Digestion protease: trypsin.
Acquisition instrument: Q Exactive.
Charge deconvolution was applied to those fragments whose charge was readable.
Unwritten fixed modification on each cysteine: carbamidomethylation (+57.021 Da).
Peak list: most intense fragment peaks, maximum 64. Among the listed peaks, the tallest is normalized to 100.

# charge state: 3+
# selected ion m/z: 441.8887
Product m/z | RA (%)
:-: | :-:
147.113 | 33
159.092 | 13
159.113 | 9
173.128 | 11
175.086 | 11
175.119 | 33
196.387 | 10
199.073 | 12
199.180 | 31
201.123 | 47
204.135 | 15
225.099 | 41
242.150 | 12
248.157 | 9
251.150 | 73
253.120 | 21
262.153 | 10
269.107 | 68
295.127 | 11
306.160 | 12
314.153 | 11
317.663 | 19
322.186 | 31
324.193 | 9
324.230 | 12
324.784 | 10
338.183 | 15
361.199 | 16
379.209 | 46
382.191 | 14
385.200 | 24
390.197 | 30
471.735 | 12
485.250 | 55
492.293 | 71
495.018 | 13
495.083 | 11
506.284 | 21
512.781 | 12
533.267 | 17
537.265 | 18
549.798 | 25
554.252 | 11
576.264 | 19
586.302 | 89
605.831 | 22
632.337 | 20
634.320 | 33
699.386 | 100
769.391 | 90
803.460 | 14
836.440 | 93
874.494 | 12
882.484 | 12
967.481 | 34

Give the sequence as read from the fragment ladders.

The precursor at m/z 441.8887, charge 3+, has a neutral mass of 1322.644 Da.

Stepping through the y ions from the C-terminus, beginning from water plus a proton (19.018):
y1 175.119: +156.101 = R
y2 322.186: +147.067 = F
y3 485.250: +163.064 = Y
y4 586.302: +101.052 = T
y5 699.386: +113.084 = L/I
y6 836.440: +137.054 = H
y7 967.481: +131.041 = M
The whole peptide (MH+) lies 356.17 above the last y ion, matching a gap (residues unknown)

Partial sequence: {356.17}MHLTYFR. Each L may be isoleucine.

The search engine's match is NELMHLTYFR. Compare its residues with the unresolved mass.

The gap of 356.17 is NEL, calculated 356.170.
Whole peptide: calculated 1322.644 Da, measured 1322.644.

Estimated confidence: 99%
What each peak is: 175.119 y1, 322.186 y2, 485.250 y3, 586.302 y4, 699.386 y5, 836.440 y6, 967.481 y7, 382.191 int LMH